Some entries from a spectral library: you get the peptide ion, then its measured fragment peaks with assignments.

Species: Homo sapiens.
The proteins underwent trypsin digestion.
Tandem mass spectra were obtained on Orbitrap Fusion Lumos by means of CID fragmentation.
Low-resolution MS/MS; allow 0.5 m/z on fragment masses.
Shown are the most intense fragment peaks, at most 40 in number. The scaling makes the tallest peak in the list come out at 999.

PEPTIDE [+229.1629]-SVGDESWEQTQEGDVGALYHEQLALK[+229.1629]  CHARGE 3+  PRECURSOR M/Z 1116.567
[376.3] 238 y1
[489.4] 225 y2
[534.6] 205 y7++
[560.4] 477 y3
[588.3] 355 b4
[673.6] 339 y4
[717.4] 241 b5
[786.2] 999 y12++
[801.7] 396 y5
[804.4] 195 b6
[872.2] 426 y14++
[930.6] 579 y6
[931.7] 213 y6 iso1
[990.6] 418 b7
[991.6] 181 b7 iso1
[1067.7] 663 y7
[1068.6] 377 y7 iso1
[1209.9] 269 b20++
[1230.7] 489 y8
[1231.7] 325 y8 iso1
[1247.6] 350 b9
[1248.7] 303 b9 iso1
[1274.5] 675 b21++
[1338.4] 581 b22++
[1343.8] 286 y9
[1348.8] 221 b10
[1372.2] 182
[1381.1] 655 y22++
[1395.2] 513
[1430.8] 452
[1471.9] 332 y11
[1472.9] 483
[1476.7] 181 b11
[1477.8] 223 b25-H2O++
[1487.3] 309
[1596.1] 342
[1597.5] 360
[1606.7] 274
[1777.8] 470 b14
[1778.8] 395 b14 iso1
Assignment confidence: 0.99

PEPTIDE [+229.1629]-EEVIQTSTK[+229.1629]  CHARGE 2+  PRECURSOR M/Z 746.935
[230.2] 126
[331.3] 122 a1
[359.2] 264 b1
[376.3] 263 y1
[460.3] 145 a2
[477.4] 273 y2
[488.3] 863 b2
[559.4] 168 a3
[564.4] 488 y3
[587.4] 960 b3
[665.5] 707 y4
[672.5] 77 a4
[700.5] 928 b4
[714.2] 72
[715.0] 401
[725.0] 378
[729.1] 188
[738.2] 721 precursor-H2O++
[775.5] 140 y5-H2O
[776.5] 247 y5-NH3
[793.6] 760 y5
[828.6] 675 b5
[885.6] 71
[906.6] 999 y6
[911.6] 72 b6-H2O
[929.6] 268 b6
[998.6] 88 b7-H2O
[1005.7] 572 y7
[1016.6] 114 b7
[1099.7] 122 b8-H2O
[1117.6] 127 b8
[1134.7] 429 y8
[1135.7] 136 y8 iso1
[1263.8] 224
[1317.8] 70
[1334.8] 482
[1335.8] 565
[1336.8] 220
[1337.8] 374
[1338.8] 329
Assignment confidence: 0.99

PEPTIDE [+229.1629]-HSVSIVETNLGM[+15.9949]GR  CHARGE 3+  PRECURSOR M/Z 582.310
[361.3] 239 y3-H2O
[368.3] 271
[376.2] 282
[377.3] 237
[426.8] 423 b6++
[436.2] 666 y4
[487.9] 258 y9-H2O++
[490.4] 165
[491.4] 697 b7++
[504.5] 298
[518.3] 388
[533.2] 525
[541.9] 568 b8++
[545.3] 187
[549.4] 666 y5
[550.4] 518
[551.9] 481
[553.5] 234 b3 or y10++
[555.3] 170
[558.1] 243
[561.2] 707
[562.1] 781
[564.3] 274
[565.8] 642
[566.7] 578
[567.6] 290
[570.5] 540
[571.3] 312
[573.5] 866
[576.4] 188 precursor-H2O+++
[598.8] 505 b9++
[655.5] 999 b10++
[663.4] 238 y6
[753.5] 195 b5
[757.5] 262 b12++
[764.5] 291 y7
[771.5] 228
[803.5] 283
[893.5] 210 y8
[991.6] 194
Assignment confidence: 0.99